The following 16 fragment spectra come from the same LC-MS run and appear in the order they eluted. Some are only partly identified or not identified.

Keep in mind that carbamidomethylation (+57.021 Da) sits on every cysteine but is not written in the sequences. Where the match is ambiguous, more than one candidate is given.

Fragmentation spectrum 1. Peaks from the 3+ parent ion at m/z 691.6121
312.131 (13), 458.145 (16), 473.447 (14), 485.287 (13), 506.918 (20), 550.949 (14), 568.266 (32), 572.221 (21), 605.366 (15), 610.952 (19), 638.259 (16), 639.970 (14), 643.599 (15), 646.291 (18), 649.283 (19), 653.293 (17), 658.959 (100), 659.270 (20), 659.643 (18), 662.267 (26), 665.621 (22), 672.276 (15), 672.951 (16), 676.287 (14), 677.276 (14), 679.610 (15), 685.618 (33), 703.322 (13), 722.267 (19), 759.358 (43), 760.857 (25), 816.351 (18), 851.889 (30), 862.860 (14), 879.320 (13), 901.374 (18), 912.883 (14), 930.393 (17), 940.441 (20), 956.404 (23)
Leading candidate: GSEDS(+79.97)PPKHAGNNESHSSR
Match confidence: 50%
Other contenders: GS(+79.97)EDSPPKHAGNNESHSSR, probability 5%
Localization is not certain.
Measured neutral mass: 2071.814 Da
Identified fragments under the best match: 816.35 y7, 930.39 y8, 759.36 y14^2, 643.60 y17^3, 572.22 b11^2, 653.29 y12-18^2, 458.15 b5-98, 677.28 b13-18^2, 658.96 precursor-98^3, 685.62 precursor-18^3, 312.13 internal-SHS

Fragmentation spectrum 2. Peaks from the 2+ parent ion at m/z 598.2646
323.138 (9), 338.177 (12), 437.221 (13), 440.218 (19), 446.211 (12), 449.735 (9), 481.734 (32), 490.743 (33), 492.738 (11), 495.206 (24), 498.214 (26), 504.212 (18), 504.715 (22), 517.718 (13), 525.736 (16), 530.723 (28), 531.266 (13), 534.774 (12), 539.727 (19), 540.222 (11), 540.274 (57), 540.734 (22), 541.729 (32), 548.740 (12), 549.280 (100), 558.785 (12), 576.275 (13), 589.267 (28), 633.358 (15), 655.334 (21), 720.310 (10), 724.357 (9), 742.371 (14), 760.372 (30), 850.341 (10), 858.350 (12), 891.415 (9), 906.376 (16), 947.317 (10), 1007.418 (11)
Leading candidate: LSHS(+79.97)SKGETAV
Match confidence: 65%
Other contenders: LSHSS(+79.97)KGETAV, probability 30%
Localization is not certain.
Measured neutral mass: 1194.515 Da
Identified fragments under the best match: 858.35 y8, 498.21 y9^2, 541.73 y10^2, 338.18 b3, 720.31 b6, 906.38 b8, 1007.42 b9, 504.21 b9^2, 539.73 b10^2, 760.37 y8-98, 492.74 y10-98^2, 495.21 b9-18^2, 490.74 b10-98^2, 530.72 b10-18^2, 549.28 precursor-98^2, 589.27 precursor-18^2, 504.72 b9^2 isotope

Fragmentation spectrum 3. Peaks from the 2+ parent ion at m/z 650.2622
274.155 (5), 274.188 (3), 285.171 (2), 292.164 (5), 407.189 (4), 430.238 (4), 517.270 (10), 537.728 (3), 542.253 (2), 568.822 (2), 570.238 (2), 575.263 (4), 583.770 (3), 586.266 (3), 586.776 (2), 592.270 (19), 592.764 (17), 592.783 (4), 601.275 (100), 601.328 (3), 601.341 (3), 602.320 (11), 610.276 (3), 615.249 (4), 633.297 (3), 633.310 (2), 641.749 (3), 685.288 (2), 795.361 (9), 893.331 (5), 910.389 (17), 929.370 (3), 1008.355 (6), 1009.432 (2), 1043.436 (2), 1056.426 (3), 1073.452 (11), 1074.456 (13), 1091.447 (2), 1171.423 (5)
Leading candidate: KYDYDSSS(+79.97)VR
Match confidence: 55%
Other contenders: KYDYDSS(+79.97)SVR, probability 35%; KYDYDS(+79.97)SSVR, probability 10%
Localization is not certain.
Measured neutral mass: 1298.510 Da
Identified fragments under the best match: 274.19 y2, 615.25 y5, 893.33 y7, 1008.36 y8, 1171.42 y9, 292.16 b2, 407.19 b3, 685.29 b5, 430.24 y4-98, 517.27 y5-98, 795.36 y7-98, 910.39 y8-98, 1073.45 y9-98, 274.16 b2-18, 601.28 precursor-98^2, 641.75 precursor-17^2, 1074.46 y9-98 isotope

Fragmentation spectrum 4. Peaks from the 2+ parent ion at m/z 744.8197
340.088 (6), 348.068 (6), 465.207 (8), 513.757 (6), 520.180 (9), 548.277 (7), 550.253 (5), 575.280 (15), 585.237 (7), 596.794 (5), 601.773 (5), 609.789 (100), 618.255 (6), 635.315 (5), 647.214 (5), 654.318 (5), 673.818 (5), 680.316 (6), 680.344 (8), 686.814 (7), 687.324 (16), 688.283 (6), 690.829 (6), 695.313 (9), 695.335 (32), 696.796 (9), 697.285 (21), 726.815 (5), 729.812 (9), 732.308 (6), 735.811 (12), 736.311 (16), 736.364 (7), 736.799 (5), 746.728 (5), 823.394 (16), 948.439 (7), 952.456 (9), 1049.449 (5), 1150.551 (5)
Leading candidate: ATS(+79.97)PTQSTSSWQK
Match confidence: 95%
Intensity explained: 45%; Measured neutral mass: 1487.625 Da
Identified fragments: 548.28 y4, 635.32 y5, 736.36 y6, 823.39 y7, 575.28 y10^2, 340.09 b3, 609.79 y11-98^2, 520.18 b5-18, 735.81 precursor-18^2, 736.31 precursor-17^2

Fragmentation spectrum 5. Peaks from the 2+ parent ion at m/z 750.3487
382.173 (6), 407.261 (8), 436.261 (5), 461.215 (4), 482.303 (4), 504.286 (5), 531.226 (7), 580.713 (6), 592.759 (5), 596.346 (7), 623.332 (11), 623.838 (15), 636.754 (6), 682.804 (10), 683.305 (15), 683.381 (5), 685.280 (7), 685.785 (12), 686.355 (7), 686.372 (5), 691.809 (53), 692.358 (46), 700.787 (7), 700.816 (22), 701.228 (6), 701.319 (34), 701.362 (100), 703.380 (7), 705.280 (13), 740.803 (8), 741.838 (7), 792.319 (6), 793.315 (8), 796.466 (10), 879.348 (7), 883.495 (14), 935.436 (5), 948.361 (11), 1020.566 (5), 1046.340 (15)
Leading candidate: S(+79.97)SPQHSLSNPLPR
Match confidence: 50%
Other contenders: SS(+79.97)PQHSLSNPLPR, probability 45%
Localization is not certain.
Measured neutral mass: 1498.683 Da
Identified fragments under the best match: 482.30 y4, 596.35 y5, 683.38 y6, 796.47 y7, 883.50 y8, 1020.57 y9, 623.33 y11^2, 382.17 b4-98, 701.36 precursor-98^2, 741.84 precursor-17^2, 623.84 y11^2 isotope

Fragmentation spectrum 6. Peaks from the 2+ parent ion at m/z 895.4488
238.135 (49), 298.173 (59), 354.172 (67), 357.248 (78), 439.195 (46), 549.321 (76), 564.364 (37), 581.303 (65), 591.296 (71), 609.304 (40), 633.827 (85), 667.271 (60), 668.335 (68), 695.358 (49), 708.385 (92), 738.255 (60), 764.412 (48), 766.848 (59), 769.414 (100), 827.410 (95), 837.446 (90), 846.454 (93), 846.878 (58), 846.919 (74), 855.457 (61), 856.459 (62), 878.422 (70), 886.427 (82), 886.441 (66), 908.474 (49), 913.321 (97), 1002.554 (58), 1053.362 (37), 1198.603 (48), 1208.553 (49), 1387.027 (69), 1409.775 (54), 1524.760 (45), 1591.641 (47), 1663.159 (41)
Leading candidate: HQTLEVSLSRDS(+79.97)PLK
Match confidence: 60%
Other contenders: HQT(+79.97)LEVSLSRDSPLK, probability 25%
Localization is not certain.
Measured neutral mass: 1788.883 Da
Identified fragments under the best match: 357.25 y3, 591.30 y10^2, 1524.76 y13, 609.30 b5, 908.47 b8, 633.83 b11^2, 668.34 b12-98^2, 581.30 a5, 846.45 precursor-98^2, 886.44 precursor-18^2

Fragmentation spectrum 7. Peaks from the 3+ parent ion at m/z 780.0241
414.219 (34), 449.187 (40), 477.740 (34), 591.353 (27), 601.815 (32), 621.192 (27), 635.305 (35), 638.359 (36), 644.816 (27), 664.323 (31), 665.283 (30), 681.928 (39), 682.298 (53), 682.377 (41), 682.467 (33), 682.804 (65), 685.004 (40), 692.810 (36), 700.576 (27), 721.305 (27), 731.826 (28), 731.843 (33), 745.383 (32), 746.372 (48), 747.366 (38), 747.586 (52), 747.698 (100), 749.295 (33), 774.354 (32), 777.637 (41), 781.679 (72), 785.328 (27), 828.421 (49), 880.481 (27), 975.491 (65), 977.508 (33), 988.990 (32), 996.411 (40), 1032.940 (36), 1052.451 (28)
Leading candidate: KNSSQSLMVPQSGS(+79.97)PEPESIR
Match confidence: 45%
Other contenders: KNSSQSLMVPQS(+79.97)GSPEPESIR, probability 10%
Localization is not certain.
Measured neutral mass: 2337.050 Da
Identified fragments under the best match: 414.22 y7^2, 682.30 y12^2, 731.83 y13^2, 745.38 b7, 975.49 b9, 664.32 b13-17^2, 747.37 precursor-98^3, 774.35 precursor-17^3, 682.80 y12^2 isotope

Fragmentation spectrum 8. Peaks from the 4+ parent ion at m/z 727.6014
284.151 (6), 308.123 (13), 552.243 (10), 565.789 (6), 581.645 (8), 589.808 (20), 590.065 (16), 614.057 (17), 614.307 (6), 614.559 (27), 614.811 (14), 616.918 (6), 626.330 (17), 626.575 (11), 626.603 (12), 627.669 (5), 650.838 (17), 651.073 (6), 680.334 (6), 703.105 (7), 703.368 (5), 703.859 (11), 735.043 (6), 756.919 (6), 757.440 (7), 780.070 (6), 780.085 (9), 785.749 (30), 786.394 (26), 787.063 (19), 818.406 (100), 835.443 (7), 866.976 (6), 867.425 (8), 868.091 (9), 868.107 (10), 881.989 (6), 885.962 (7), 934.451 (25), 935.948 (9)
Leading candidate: SGYFPSSSVKPCPVDGRPPISRPPS(+79.97)R
Match confidence: 30%
Other contenders: SGYFPSSSVKPCPVDGRPPIS(+79.97)RPPSR, probability 25%
Localization is not certain.
Measured neutral mass: 2906.376 Da
Identified fragments under the best match: 934.45 y16^2, 818.41 y22^3, 867.43 y23^3, 308.12 b3, 552.24 b5, 756.92 y14-98^2, 703.11 precursor-98^4

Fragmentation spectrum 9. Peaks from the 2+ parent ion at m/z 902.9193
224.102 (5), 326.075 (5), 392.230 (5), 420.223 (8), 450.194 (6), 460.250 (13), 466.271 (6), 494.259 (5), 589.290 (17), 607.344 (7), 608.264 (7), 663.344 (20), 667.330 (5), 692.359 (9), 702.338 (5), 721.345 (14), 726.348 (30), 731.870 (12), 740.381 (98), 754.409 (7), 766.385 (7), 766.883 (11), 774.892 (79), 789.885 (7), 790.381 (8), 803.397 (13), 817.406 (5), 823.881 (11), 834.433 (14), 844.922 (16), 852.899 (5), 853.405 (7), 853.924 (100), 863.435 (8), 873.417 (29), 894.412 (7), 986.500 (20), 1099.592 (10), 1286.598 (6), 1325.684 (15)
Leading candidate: TGS(+79.97)PGPELLFHEGQQK
Match confidence: 99%
Intensity explained: 79%; Measured neutral mass: 1803.824 Da
Identified fragments: 460.25 y4, 589.29 y5, 726.35 y6, 873.42 y7, 986.50 y8, 1099.59 y9, 1325.68 y11, 663.34 y11^2, 740.38 y13^2, 823.88 y14^2, 326.08 b3, 731.87 y13-17^2, 774.89 y14-98^2, 803.40 y15-98^2, 608.26 b7-98, 721.35 b8-98, 834.43 b9-98, 853.92 precursor-98^2, 894.41 precursor-17^2, 494.26 internal-PGPEL, 607.34 internal-PGPELL

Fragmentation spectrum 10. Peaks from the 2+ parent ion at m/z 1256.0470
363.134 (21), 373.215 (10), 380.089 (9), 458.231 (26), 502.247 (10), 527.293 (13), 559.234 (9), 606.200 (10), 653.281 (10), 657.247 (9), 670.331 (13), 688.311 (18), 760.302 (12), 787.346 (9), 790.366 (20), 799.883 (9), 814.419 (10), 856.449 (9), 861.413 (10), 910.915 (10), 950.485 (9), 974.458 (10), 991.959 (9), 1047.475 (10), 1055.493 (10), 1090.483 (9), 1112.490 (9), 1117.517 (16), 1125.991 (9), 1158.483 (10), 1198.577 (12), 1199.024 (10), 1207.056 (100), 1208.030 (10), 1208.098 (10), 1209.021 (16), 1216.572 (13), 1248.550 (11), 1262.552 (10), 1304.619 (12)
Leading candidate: RFS(+79.97)ADEQFFSVGQAASSSAHSSK
Match confidence: 60%
Other contenders: RFSADEQFFS(+79.97)VGQAASSSAHSSK, probability 25%
Localization is not certain.
Measured neutral mass: 2510.079 Da
Identified fragments under the best match: 458.23 y4, 790.37 y8, 861.41 y9, 1117.52 y12, 1216.57 y13, 657.25 b5, 1198.58 y13-18, 1055.49 y21-98^2, 688.31 b6-98, 1090.48 b21-98^2, 1207.06 precursor-98^2

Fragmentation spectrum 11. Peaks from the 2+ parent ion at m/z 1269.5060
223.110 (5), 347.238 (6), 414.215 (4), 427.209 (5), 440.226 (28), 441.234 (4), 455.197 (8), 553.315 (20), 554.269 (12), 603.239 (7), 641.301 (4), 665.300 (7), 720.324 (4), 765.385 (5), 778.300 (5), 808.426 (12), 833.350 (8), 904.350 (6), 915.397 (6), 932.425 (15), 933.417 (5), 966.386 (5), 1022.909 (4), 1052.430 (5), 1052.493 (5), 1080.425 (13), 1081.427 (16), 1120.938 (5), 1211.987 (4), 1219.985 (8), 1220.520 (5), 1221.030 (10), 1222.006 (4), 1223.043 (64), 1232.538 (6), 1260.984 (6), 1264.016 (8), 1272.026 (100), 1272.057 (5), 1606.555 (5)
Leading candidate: SYQPWGNVPDANY(+79.97)TSDEEEEK
Match confidence: 65%
Other contenders: SYQPWGNVPDANYTS(+79.97)DEEEEK, probability 20%; SYQPWGNVPDANYT(+79.97)SDEEEEK, probability 5%
Localization is not certain.
Measured neutral mass: 2536.997 Da
Identified fragments under the best match: 778.30 y6, 966.39 y8, 1606.56 y13, 1080.43 y18^2, 833.35 b7, 932.43 b8, 1022.91 y17-18^2, 915.40 b8-17, 223.11 a2, 1220.52 precursor-98^2, 1260.98 precursor-17^2, 1221.03 precursor-98^2 isotope

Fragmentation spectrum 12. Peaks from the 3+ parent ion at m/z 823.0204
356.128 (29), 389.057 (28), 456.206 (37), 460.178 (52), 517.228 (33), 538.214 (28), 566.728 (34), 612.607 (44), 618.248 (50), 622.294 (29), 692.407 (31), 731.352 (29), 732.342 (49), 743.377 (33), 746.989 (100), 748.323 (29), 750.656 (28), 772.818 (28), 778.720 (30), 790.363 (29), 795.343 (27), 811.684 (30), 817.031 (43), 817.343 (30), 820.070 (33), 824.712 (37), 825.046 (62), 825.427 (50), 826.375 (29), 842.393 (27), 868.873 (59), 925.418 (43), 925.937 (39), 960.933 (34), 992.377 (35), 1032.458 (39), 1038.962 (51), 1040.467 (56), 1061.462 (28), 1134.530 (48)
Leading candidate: LDCASAIQNY(+79.97)LSGTHGGSPGPER
Match confidence: 45%
Other contenders: LDCASAIQNYLSGTHGGS(+79.97)PGPER, probability 10%
Localization is not certain.
Measured neutral mass: 2466.039 Da
Identified fragments under the best match: 868.87 y16^2, 925.42 y17^2, 960.93 y18^2, 746.99 y21^3, 460.18 b4, 618.25 b6, 731.35 b7, 790.36 precursor-98^3, 817.03 precursor-18^3, 817.34 precursor-17^3

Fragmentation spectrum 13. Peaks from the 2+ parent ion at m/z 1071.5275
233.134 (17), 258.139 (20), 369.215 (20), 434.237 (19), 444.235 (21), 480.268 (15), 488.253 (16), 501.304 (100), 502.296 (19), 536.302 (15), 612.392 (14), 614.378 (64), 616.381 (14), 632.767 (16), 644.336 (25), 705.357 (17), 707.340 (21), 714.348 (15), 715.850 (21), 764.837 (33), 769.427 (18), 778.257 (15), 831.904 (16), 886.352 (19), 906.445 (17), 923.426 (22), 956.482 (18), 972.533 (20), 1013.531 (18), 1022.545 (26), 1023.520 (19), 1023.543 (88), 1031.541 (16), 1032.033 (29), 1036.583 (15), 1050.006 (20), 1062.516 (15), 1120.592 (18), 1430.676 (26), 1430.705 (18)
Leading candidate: TLQRLS(+79.97)SGFDDIDLPSAVK
Match confidence: 35%
Other contenders: T(+79.97)LQRLSSGFDDIDLPSAVK, probability 25%; TLQRLSS(+79.97)GFDDIDLPSAVK, probability 25%
Localization is not certain.
Measured neutral mass: 2141.040 Da
Identified fragments under the best match: 501.30 y5, 614.38 y6, 612.39 b5, 923.43 b8, 764.84 b13^2, 972.53 b9-98, 1430.71 b13-98, 715.85 b13-98^2, 1022.55 precursor-98^2, 1062.52 precursor-18^2, 369.22 internal-LPSA

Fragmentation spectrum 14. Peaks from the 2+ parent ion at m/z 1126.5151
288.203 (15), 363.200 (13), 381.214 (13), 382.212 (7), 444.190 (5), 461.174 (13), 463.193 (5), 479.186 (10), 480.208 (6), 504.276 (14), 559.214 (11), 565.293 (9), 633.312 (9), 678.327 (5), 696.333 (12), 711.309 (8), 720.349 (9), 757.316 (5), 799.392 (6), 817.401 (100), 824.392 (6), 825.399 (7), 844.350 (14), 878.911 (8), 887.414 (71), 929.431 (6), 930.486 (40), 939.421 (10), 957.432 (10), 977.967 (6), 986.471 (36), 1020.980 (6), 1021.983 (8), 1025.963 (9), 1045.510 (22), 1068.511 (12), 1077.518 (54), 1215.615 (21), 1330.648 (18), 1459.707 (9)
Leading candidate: LS(+79.97)PTPSMQDGLDLPSETDLR
Match confidence: 95%
Intensity explained: 82%; Measured neutral mass: 2251.016 Da
Identified fragments: 288.20 y2, 504.28 y4, 633.31 y5, 720.35 y6, 817.40 y7, 930.49 y8, 1045.51 y9, 1215.62 y11, 1330.65 y12, 887.41 y16^2, 986.47 y18^2, 479.19 b4, 799.39 y7-18, 878.91 y16-17^2, 929.43 y17-17^2, 1020.98 y19-98^2, 381.21 b4-98, 461.17 b4-18, 565.29 b6-98, 696.33 b7-98, 824.39 b8-98, 939.42 b9-98, 1077.52 precursor-98^2, 444.19 internal-PSMQ, 559.21 internal-PSMQD, 825.40 b8-98 isotope

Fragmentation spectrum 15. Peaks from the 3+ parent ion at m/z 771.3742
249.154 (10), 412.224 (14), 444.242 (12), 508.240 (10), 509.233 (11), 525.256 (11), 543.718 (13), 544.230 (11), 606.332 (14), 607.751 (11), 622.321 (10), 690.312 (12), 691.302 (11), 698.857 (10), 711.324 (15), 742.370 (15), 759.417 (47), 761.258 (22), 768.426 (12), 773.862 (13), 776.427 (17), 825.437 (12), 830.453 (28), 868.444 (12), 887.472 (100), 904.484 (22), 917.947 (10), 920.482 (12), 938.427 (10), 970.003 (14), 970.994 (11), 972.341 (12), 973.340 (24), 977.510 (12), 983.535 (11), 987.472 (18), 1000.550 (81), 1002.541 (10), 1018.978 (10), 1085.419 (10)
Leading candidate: YLMAS(+79.97)DPNLQVLGAAYIQHK
Match confidence: 70%
Other contenders: Y(+79.97)LMASDPNLQVLGAAYIQHK, probability 20%
Localization is not certain.
Measured neutral mass: 2311.101 Da
Identified fragments under the best match: 412.22 y3, 759.42 y6, 830.45 y7, 887.47 y8, 444.24 y8^2, 1000.55 y9, 776.43 y14^2, 761.26 b6, 972.34 b8, 1085.42 b9, 983.54 y9-17, 825.44 y15-17^2, 868.44 y16-98^2, 987.47 b9-98

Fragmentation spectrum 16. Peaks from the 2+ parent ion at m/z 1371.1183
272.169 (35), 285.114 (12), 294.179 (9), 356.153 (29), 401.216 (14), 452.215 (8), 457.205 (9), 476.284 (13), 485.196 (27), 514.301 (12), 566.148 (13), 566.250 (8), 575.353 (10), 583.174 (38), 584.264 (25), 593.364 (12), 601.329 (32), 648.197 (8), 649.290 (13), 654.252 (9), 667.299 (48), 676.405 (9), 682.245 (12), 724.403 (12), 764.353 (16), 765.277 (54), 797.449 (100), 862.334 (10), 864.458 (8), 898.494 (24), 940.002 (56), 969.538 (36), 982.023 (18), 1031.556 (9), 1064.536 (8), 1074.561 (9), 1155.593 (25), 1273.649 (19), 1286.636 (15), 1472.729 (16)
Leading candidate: TNS(+79.97)AEVT(+79.97)PPVLSVMGEATPVSIEPR
Match confidence: 50%
Other contenders: T(+79.97)NSAEVT(+79.97)PPVLSVMGEATPVSIEPR, probability 45%
Localization is not certain.
Measured neutral mass: 2740.222 Da
Identified fragments under the best match: 272.17 y2, 401.22 y3, 514.30 y4, 601.33 y5, 797.45 y7, 898.49 y8, 969.54 y9, 1155.59 y11, 1286.64 y12, 1472.73 y14, 940.00 y18^2, 583.17 b5, 682.25 b6, 285.11 b3-98, 356.15 b4-98, 485.20 b5-98, 566.15 b5-17, 584.26 b6-98, 765.28 b7-98, 862.33 b8-98, 654.25 a6, 294.18 internal-PPV, 593.36 internal-PPVLSV

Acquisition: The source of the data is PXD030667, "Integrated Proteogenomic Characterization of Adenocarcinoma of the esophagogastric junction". Sample: Homo sapiens. For digestion, trypsin was used. These spectra were measured on autoflex.